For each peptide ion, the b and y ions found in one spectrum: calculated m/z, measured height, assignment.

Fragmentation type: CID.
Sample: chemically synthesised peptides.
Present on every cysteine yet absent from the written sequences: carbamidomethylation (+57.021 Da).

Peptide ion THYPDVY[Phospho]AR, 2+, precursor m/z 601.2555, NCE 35
800.334 ... 100% <y6+>
402.177 ... 64% <b3+>
963.397 ... 54% <y7+>
239.114 ... 30% <b2+>
588.254 ... 9% <y4+>
482.202 ... 6% <y7++>
550.732 ... 5% <y8++>
703.281 ... 5% <y5+>
489.186 ... 3% <y3+>
614.257 ... 2% <b5+>
713.325 ... 2% <b6+>
1027.392 ... 1% <b8+>

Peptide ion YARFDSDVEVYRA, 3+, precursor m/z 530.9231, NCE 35
477.719 ... 100% <b8++>
637.330 ... 92% <y5+>
508.288 ... 71% <y4+>
409.219 ... 61% <y3+>
591.775 ... 35% <b10++>
542.241 ... 31% <b9++>
855.363 ... 26% <b7+>
428.185 ... 21% <b7++>
954.432 ... 17% <b8+>
673.307 ... 13% <b11++>
469.733 ... 12% <y8++>
653.304 ... 12% <b5+>
368.703 ... 11% <y6++>
319.169 ... 9% <y5++>
600.780 ... 9% <y10++>
678.831 ... 9% <y11++>
751.357 ... 9% <b12++>
1083.474 ... 9% <b9+>
246.156 ... 8% <y2+>
740.336 ... 8% <b6+>
254.648 ... 6% <y4++>
736.399 ... 5% <y6+>
370.672 ... 4% <b6++>
391.209 ... 4% <b3+>
426.217 ... 4% <y7++>
714.349 ... 4% <y12++>
235.108 ... 3% <b2+>
269.642 ... 2% <b4++>
327.156 ... 2% <b5++>
538.277 ... 2% <b4+>
851.426 ... 1% <y7+>

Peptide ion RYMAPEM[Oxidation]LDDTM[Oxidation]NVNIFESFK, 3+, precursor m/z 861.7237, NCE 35
850.360 ... 100% <b14++>
844.895 ... 60% <y14++>
884.451 ... 56% <y7+>
963.923 ... 51% <b16++>
657.324 ... 38% <y5+>
1031.461 ... 27% <y17++>
1097.563 ... 24% <y9+>
1101.979 ... 24% <b18++>
770.408 ... 23% <y6+>
522.249 ... 20% <b4+>
748.345 ... 20% <b6+>
788.353 ... 17% <y13++>
1037.458 ... 17% <b17++>
1123.491 ... 17% <b9+>
730.840 ... 16% <y12++>
670.286 ... 15% <b11++>
800.826 ... 15% <b13++>
983.520 ... 15% <y8+>
510.256 ... 13% <y4+>
907.381 ... 13% <b15++>
1008.464 ... 13% <b8+>
743.804 ... 12% <b12++>
1219.029 ... 11% <b20++>
381.213 ... 10% <y3+>
673.326 ... 10% <y11++>
1145.495 ... 10% <b19++>
619.302 ... 9% <b5+>
1238.518 ... 9% <b10+>
1066.979 ... 7% <y18++>
1132.500 ... 7% <y19++>
1244.598 ... 7% <y10+>
451.212 ... 6% <b3+>
622.803 ... 6% <y10++>
895.380 ... 6% <b7+>
918.413 ... 6% <y15++>
1575.700 ... 6% <y13+>
504.736 ... 5% <b8++>
294.181 ... 4% <y2+>
374.676 ... 4% <b6++>
492.263 ... 4% <y8++>
549.285 ... 4% <y9++>
562.249 ... 4% <b9++>
1339.566 ... 4% <b11+>
1460.673 ... 4% <y12+>
261.628 ... 2% <b4++>
310.155 ... 2% <b5++>
320.172 ... 2% <b2+>
385.708 ... 2% <y6++>
448.194 ... 2% <b7++>
982.934 ... 2% <y16++>
1345.646 ... 2% <y11+>

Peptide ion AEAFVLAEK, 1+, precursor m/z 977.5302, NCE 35
777.451 ... 100% <y7+>
702.382 ... 92% <b7+>
631.345 ... 68% <b6+>
831.425 ... 64% <b8+>
460.277 ... 60% <y4+>
518.261 ... 40% <b5+>
706.413 ... 29% <y6+>
559.345 ... 25% <y5+>
347.193 ... 17% <y3+>
419.193 ... 9% <b4+>
276.155 ... 2% <y2+>
906.493 ... 2% <y8+>